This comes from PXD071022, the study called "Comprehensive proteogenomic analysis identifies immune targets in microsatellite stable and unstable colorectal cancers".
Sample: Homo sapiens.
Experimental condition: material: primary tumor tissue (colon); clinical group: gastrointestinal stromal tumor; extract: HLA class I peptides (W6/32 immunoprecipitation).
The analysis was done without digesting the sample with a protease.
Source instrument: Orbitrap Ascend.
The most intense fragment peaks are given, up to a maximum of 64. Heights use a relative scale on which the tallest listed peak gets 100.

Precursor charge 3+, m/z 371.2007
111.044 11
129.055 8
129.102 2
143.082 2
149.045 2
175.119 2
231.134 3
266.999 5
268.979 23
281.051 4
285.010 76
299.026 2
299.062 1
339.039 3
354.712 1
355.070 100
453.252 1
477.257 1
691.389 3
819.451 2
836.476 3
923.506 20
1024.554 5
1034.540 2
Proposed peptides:
* STSQTIYRR (90%)
Modified residues: none
Chemical formula: C46H78N16O16
Theoretical neutral mass: 1110.5782 Da
Explained intensity: 14%
Bonds covered: 5 of 8
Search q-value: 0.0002
Organism: Homo sapiens
Neutral mass: 1110.580 Da
Order not shown by the fragments: T5-R8
Interpreted peaks:
175.119: y1
354.712: y5++
836.476: y6
923.506: y7
1024.554: y8
477.257: y3-NH3
691.389: y5-NH3
819.451: y6-NH3
453.252: y7-H2O++